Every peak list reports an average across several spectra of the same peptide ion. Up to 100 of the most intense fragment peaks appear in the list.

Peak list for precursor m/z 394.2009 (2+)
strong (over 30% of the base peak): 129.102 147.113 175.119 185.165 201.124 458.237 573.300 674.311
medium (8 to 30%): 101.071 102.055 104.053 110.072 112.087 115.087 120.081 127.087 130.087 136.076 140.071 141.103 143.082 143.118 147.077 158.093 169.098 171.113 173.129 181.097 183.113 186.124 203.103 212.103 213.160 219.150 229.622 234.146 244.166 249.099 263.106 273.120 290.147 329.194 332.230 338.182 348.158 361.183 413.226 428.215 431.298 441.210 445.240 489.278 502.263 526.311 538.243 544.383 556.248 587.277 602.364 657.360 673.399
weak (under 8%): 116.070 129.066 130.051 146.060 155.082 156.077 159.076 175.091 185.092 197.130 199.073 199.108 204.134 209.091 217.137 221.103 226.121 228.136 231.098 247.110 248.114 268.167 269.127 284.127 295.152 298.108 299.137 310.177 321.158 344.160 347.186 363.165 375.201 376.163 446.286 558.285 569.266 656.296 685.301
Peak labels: 175.119 [y1] | 290.147 [y2] | 361.183 [y3] | 458.237 [y4] | 229.622 [y4^2] | 587.277 [y5] | 674.311 [y6] | 201.124 [b2] | 158.093 [y1-NH3] | 273.120 [y2-NH3] | 344.160 [y3-NH3] | 441.210 [y4-NH3] | 569.266 [y5-H2O] | 656.296 [y6-H2O] | 183.113 [b2-H2O] | 173.129 [a2] | 284.127 [PAD internal] | 102.055 [immonium E] | 112.087 [immonium R-NH3]
Match: LSEPADR - almost certain
Mods: none
Molecular formula: C32H54N10O13
Intensity explained: 30%
Backbone bonds with an ion: 6 of 6
Residues the ladder does not order: none

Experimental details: The biological source of the sample is Escherichia coli. Note that fragmentation was by HCD.